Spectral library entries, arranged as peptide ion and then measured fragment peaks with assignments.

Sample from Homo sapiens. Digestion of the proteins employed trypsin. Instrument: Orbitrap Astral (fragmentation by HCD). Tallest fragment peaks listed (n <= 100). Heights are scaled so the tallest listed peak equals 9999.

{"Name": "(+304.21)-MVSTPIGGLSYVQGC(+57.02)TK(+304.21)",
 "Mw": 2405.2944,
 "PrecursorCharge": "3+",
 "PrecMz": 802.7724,
 "mz": [110.071, 120.080, 136.075, 159.093, 171.076, 183.113, 183.149, 211.144, 223.107, 228.135, 230.171, 233.181, 235.144, 240.134, 251.102, 252.135, 258.143, 268.166, 286.176, 297.154, 305.213, 323.223, 325.187, 339.212, 343.195, 346.178, 377.211, 378.725, 388.291, 392.719, 401.726, 408.261, 410.277, 410.731, 436.257, 438.270, 440.236, 444.253, 448.740, 449.263, 451.319, 456.281, 467.273, 468.938, 495.785, 506.283, 507.292, 510.297, 515.287, 515.793, 524.293, 534.361, 535.322, 552.366, 604.345, 615.854, 622.355, 654.838, 661.359, 677.403, 679.380, 682.883, 695.407, 705.390, 712.399, 723.403, 746.429, 752.436, 769.420, 776.468, 780.439, 797.435, 834.302, 856.043, 879.464, 880.451, 885.986, 897.476, 933.540, 949.194, 961.516, 979.005, 990.561, 996.553, 1030.768, 1047.584, 1048.584, 1061.203, 1061.857, 1090.588, 1097.837, 1132.249, 1135.242, 1159.610, 1229.683, 1230.708, 1247.691, 1248.698, 1342.164, 1393.751],
 "height": [814, 662, 7060, 1399, 651, 963, 1792, 752, 1505, 2634, 1849, 665, 910, 992, 830, 604, 660, 747, 604, 948, 1806, 1451, 1666, 783, 851, 797, 590, 1157, 904, 1076, 1075, 535, 493, 1020, 3657, 532, 734, 592, 547, 585, 5146, 913, 876, 662, 1506, 688, 1546, 1205, 749, 1041, 1608, 586, 4543, 3874, 1252, 1291, 2946, 599, 713, 1119, 1014, 774, 893, 6728, 3186, 9999, 575, 496, 8451, 1477, 516, 1662, 528, 1544, 633, 2116, 740, 3220, 4118, 499, 856, 800, 1044, 1611, 597, 2071, 2390, 652, 869, 506, 1072, 582, 920, 734, 1423, 845, 502, 678, 698, 797],
 "ion": ["", "", "Imm-Y", "", "", "", "PI-CO internal", "PI internal", "SY-CO internal", "VQ internal", "", "", "", "GLS-H2O internal", "SY internal", "", "GLS internal", "PIG internal", "", "", "intact tag", "", "PIGG internal", "", "", "", "", "", "", "", "", "a1", "", "", "b1", "PIGGL internal", "y5-H2O 2+", "", "", "", "y1", "", "", "", "", "", "", "", "", "", "", "y2-H2O", "b2", "y2", "b3-H2O", "", "b3", "", "", "", "", "", "a4", "b4-H2O", "y3", "b4", "", "", "y4", "", "", "", "", "", "y5-H2O", "y5-NH3", "", "y5", "b6", "", "", "", "b7", "y6", "", "b8", "b8 isotope", "", "", "", "", "", "", "y7", "b10-H2O", "", "b10", "b10 isotope", "", ""]}
Certainty: 0.99

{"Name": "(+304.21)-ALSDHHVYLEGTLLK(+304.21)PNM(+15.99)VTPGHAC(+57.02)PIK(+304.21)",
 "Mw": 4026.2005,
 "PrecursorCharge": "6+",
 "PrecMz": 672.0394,
 "mz": [110.071, 136.076, 167.080, 183.149, 209.102, 209.141, 212.102, 230.170, 232.176, 295.139, 305.215, 323.223, 331.230, 349.186, 359.138, 388.288, 425.695, 451.319, 461.302, 469.259, 482.758, 483.259, 501.788, 515.294, 523.207, 523.765, 532.339, 532.793, 538.282, 542.237, 546.391, 564.412, 565.953, 572.328, 581.303, 581.975, 592.332, 593.370, 600.830, 605.325, 614.322, 620.843, 642.854, 650.340, 650.857, 651.110, 656.106, 661.456, 669.539, 691.391, 692.385, 710.970, 712.901, 725.410, 731.564, 735.899, 749.429, 749.794, 754.172, 755.604, 762.772, 763.106, 763.898, 764.420, 765.903, 768.452, 777.420, 782.913, 791.783, 791.922, 792.479, 800.464, 802.430, 804.236, 805.415, 810.467, 814.419, 817.542, 819.453, 820.837, 821.159, 821.759, 828.456, 834.149, 834.314, 840.462, 847.388, 853.452, 871.459, 892.520, 906.842, 946.592, 965.508, 1014.142, 1048.630, 1064.599, 1131.542, 1183.670, 1184.665, 1294.773],
 "height": [9999, 1186, 856, 1054, 1105, 1180, 2374, 2277, 1332, 846, 7330, 993, 1003, 1118, 2913, 5229, 1301, 4737, 2746, 2144, 1271, 5262, 889, 1621, 1755, 1060, 1215, 6666, 852, 1163, 1690, 1467, 1442, 1249, 3710, 2483, 4524, 929, 916, 1145, 6274, 775, 3717, 889, 836, 939, 1704, 6117, 1434, 4801, 1225, 1086, 1025, 1905, 944, 1650, 886, 1163, 867, 1211, 1867, 3698, 2431, 1761, 924, 1160, 862, 779, 1057, 1118, 876, 2559, 801, 850, 6590, 929, 1595, 1435, 844, 2126, 1462, 1671, 4773, 1184, 1788, 1091, 911, 1099, 5367, 1320, 913, 1411, 797, 1324, 1193, 886, 1003, 837, 885, 1846],
 "ion": ["Imm-H", "Imm-Y", "", "", "HA internal", "", "PN internal", "", "", "", "intact tag", "", "y3 2+", "", "PNM(+15.99) internal", "", "", "y1", "", "", "", "b6 2+", "", "y6 2+", "PGHAC(+57.02) internal", "", "", "b7 2+", "", "", "y2-H2O", "y2", "", "", "y13 3+", "", "y8 2+", "", "", "b8-H2O 2+", "b8 2+", "", "y9 2+", "", "", "", "", "y3", "", "b4", "y10 2+", "", "", "y14 3+", "", "", "", "", "", "", "b15 3+", "y15 3+", "b11 2+", "", "y11 2+", "", "", "", "", "", "", "", "", "", "b12-H2O 2+", "", "b12 2+", "", "", "", "", "", "b5", "", "", "", "", "", "y13 2+", "y5", "", "", "b6", "", "", "b7", "", "y8", "y8 isotope", ""]}
Certainty: 0.99